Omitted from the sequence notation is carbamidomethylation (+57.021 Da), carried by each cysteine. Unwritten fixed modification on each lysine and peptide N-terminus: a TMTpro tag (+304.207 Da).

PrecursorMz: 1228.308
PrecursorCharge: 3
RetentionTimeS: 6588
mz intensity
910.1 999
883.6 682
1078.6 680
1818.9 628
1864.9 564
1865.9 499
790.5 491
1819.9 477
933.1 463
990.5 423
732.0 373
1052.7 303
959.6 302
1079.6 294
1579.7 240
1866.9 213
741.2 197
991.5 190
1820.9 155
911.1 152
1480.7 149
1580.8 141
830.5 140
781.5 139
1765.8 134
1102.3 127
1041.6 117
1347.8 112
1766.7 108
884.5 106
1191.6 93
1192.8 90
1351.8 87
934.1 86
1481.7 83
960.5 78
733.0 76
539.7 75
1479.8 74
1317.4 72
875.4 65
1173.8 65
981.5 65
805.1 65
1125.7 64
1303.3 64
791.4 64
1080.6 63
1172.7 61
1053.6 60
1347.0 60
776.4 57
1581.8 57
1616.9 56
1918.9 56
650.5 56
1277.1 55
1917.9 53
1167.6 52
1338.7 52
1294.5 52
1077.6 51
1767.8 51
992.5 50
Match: PSDLLCPETYVWVPIEQCLPSLENSK
ID confidence: 0.99
Formula: C153[13C]14H262N34[15N]4O50S2 | Monoisotopic mass: 3681.8920 Da | Explained intensity: 75% | Backbone bonds with an ion: 12 of 25 | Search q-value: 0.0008 | Species: Homo sapiens | Measured neutral mass: 3681.902 Da | Order not shown by the fragments: P1-L5, P7-Y10, P14-I15, Q17-C18, P20-L22, E23-S25
Assignments:
781.5	y4
790.5	b11(2+)
805.1	y11(2+)
830.5	b5
883.6	b12(2+)
910.1	y13(2+)
933.1	b13(2+)
959.6	y14(2+)
990.5	b6
991.5	b6 isotope
1052.7	y15(2+)
1078.6	y7
1079.6	y7 isotope
1102.3	y16(2+)
1191.6	y8
1303.3	b19(2+)
1347.0	y20(2+)
1351.8	b20(2+) or y9
1479.8	y10
1480.7	b10
1481.7	b10 isotope
1579.7	b11
1580.8	b11 isotope
1616.9	b25(2+)
1765.8	b12
1766.7	b12 isotope
1818.9	y13
1819.9	y13 isotope
1864.9	b13
1865.9	b13 isotope
1917.9	y14
1918.9	y14 isotope

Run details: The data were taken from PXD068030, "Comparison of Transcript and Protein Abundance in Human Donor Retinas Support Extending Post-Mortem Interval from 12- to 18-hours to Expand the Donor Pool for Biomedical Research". Source organism: Homo sapiens. Sample conditions: material: retina (macular punch inferior to fovea); mixed in multiplex: post-mortem interval 12 h and 18 h, 7 donors; fraction: high pH fraction 30% acetonitrile. Proteolysis was carried out with trypsin. For these measurements the instrument was Orbitrap Eclipse and fragmentation was done by CID. The fragment scans are low resolution (about ±0.5 m/z).